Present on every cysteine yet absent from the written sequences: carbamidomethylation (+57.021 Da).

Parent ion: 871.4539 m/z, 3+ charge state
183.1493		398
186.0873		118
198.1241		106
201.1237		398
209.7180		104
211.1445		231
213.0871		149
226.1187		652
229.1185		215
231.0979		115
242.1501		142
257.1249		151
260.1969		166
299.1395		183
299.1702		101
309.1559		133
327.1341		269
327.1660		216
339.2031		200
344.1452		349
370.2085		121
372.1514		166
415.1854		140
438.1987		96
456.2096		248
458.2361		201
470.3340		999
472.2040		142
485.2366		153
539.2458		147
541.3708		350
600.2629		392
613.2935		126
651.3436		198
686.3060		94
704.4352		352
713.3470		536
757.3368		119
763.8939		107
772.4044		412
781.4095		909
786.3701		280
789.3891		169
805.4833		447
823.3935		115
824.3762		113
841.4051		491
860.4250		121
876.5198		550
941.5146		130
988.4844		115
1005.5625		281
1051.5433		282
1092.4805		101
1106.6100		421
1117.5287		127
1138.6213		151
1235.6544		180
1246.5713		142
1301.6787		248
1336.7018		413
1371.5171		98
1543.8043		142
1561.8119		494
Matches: {"DLDAGQLQPIPQTETEATYAPLLK": "firm, 99%"}
Modified residues: none
Elemental formula: C116H186N28O40
Calculated mass: 2611.3381 Da
Mass error: +0.7 ppm
Share of listed intensity explained: 78%
Backbone bonds with an ion: 18 of 23
Protein: Methionyl-tRNA formyltransferase (fmt, Q55163)
Protein positions: 185-208
Species: Synechocystis sp.
Neutral mass: 2611.340 Da
Peak identities:
  183.1493 internal PI-CO
  186.0873 internal GQ
  198.1241 internal QP-CO
  201.1237 a2
  211.1445 internal PI
  213.0871 internal TE-H2O
  226.1187 internal QP
  229.1185 b2
  231.0979 internal TE
  242.1501 internal QL
  257.1249 internal AGQ
  260.1969 y2
  299.1702 internal GQL
  309.1559 internal PQT-H2O
  327.1660 internal PQT
  339.2031 internal LQP
  344.1452 b3
  370.2085 internal QLQ
  372.1514 internal DAGQ
  415.1854 b4
  456.2096 internal PQTE
  470.3340 y4
  472.2040 b5
  541.3708 y5
  600.2629 b6
  704.4352 y6
  713.3470 b7
  772.4044 y14-H2O++
  781.4095 y14++
  805.4833 y7
  823.3935 b8-H2O
  824.3762 b8-NH3
  841.4051 b8
  876.5198 y8
  1005.5625 y9
  1051.5433 b10
  1106.6100 y10
  1235.6544 y11
  1336.7018 y12
  1543.8043 y14-H2O
  1561.8119 y14

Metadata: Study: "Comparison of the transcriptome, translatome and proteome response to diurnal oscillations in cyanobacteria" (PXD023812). Taxon: Synechocystis sp. PCC 6803 substr. GT-I. Recorded for this sample: strain: PCC 6803 substrain GT-I; material: cells; medium: BG-11; setting: turbidostat photobioreactor, artificial day-night light regime, 7% CO2. Proteolytic enzyme: trypsin. Which instrument and fragmentation? Q Exactive HF and HCD.